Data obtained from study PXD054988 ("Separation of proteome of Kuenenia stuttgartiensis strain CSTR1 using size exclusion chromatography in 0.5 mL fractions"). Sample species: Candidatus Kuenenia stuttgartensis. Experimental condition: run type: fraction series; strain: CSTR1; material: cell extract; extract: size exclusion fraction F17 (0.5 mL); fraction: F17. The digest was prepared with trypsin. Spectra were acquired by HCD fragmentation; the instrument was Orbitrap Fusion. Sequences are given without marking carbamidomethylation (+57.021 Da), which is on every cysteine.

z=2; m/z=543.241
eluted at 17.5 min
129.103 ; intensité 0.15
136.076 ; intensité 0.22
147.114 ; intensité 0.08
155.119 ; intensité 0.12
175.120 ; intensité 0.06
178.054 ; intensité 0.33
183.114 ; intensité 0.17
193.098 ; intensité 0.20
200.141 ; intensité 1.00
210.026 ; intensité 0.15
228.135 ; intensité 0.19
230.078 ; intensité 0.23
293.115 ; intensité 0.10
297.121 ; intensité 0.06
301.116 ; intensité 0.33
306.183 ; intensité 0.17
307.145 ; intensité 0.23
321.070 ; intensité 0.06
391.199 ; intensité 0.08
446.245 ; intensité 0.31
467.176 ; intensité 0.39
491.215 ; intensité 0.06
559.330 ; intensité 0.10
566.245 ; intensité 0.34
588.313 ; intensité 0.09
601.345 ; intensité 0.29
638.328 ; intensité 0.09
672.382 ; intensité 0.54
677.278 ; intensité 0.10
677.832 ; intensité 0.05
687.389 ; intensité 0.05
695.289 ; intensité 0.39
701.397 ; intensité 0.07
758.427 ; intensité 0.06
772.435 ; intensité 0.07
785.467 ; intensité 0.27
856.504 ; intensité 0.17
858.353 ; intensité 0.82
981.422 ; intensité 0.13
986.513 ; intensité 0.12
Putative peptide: NLYEVCCK
Posterior probability: 99%
Alternatives: none
Modified residues: only the fixed ones
Calculated mass: 1084.4682 Da
Backbone bonds with an ion: 6 of 7
Taxon: Kuenenia stuttgartiensis
Observed mass: 1084.467 Da
Residues the ladder does not order: N1-L2
Interpreted peaks: 129.103 y1-H2O, 136.076 immonium Y, 147.114 y1, 200.141 a2, 228.135 b2, 293.115 int. YE, 307.145 y2, 321.070 int. CC, 391.199 b3, 467.176 y3, 566.245 y4, 677.278 y5-H2O, 695.289 y5, 858.353 y6